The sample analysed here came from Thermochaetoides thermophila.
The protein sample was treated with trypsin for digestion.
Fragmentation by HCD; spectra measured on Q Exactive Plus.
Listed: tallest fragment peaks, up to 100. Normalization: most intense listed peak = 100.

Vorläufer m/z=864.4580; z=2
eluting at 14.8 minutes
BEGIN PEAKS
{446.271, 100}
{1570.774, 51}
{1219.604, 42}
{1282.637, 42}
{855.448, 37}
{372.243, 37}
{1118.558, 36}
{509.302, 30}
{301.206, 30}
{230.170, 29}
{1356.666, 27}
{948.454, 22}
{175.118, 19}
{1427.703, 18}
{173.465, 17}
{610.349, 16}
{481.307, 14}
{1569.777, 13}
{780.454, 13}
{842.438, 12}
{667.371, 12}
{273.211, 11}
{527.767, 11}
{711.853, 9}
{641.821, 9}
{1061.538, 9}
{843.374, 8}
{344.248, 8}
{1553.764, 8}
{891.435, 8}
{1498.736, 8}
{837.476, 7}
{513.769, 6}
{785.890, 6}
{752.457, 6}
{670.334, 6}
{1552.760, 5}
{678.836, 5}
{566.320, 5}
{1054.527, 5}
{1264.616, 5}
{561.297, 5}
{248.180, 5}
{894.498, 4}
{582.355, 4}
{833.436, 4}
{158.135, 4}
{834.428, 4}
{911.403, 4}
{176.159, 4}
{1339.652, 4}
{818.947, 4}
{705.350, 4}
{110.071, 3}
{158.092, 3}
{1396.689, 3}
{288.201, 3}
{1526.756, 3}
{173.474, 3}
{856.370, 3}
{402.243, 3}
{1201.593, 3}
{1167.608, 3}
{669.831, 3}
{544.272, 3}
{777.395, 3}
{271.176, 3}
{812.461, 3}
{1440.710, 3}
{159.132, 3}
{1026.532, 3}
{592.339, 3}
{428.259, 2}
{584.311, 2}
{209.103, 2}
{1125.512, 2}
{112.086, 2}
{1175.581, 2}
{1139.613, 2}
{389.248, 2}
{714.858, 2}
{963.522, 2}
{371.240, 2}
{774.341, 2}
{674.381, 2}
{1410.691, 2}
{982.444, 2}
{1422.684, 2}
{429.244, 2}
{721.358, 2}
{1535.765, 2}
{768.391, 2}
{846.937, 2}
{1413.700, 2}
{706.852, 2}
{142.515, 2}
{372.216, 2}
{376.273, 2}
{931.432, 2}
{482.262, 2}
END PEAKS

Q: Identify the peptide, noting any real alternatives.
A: (tmt)-AAHTGLGGC(cam)IDGTLR, firm, 99%

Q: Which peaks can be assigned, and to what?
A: 175.118 y(1), 288.201 y(2), 389.248 y(3), 446.271 y(4), 561.297 y(5), 674.381 y(6), 891.435 y(8), 948.454 y(9), 1061.538 y(10), 1118.558 y(11), 1219.604 y(12), 1356.666 y(13), 678.836 y(13)++, 1427.703 y(14), 301.206 b(1), 372.243 b(2), 509.302 b(3), 610.349 b(4), 667.371 b(5), 780.454 b(6), 837.476 b(7), 894.498 b(8), 1054.527 b(9), 527.767 b(9)++, 1167.608 b(10), 584.311 b(10)++, 1282.637 b(11), 641.821 b(11)++, 1339.652 b(12), 670.334 b(12)++, 1440.710 b(13), 777.395 b(14)++, 158.092 y(1)-NH3, 271.176 y(2)-NH3, 371.240 y(3)-H2O, 428.259 y(4)-H2O, 429.244 y(4)-NH3, 544.272 y(5)-NH3, 931.432 y(9)-NH3, 1201.593 y(12)-H2O, 669.831 y(13)-H2O++, 705.350 y(14)-H2O++, 592.339 b(4)-H2O, 1264.616 b(11)-H2O, 1422.684 b(13)-H2O, 711.853 b(13)-H2O++, 768.391 b(14)-H2O++, 273.211 a(1), 344.248 a(2), 481.307 a(3), 582.355 a(4), 752.457 a(6), 1026.532 a(9), 1139.613 a(10), 855.448 precursor-H2O++, 209.103 int. AH, 110.071 imm. H, 112.086 imm. R-NH3, 230.170 tag ion

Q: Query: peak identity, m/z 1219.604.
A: m/z 1219.604 = y(12); the last 12 residues (TGLGGCIDGTLR), charge 1+.

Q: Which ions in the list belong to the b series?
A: b1, b2, b3, b4, b5, b6, b7, b8, b9, b10, b11, b12, b13 and b14.

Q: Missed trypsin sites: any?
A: It has none.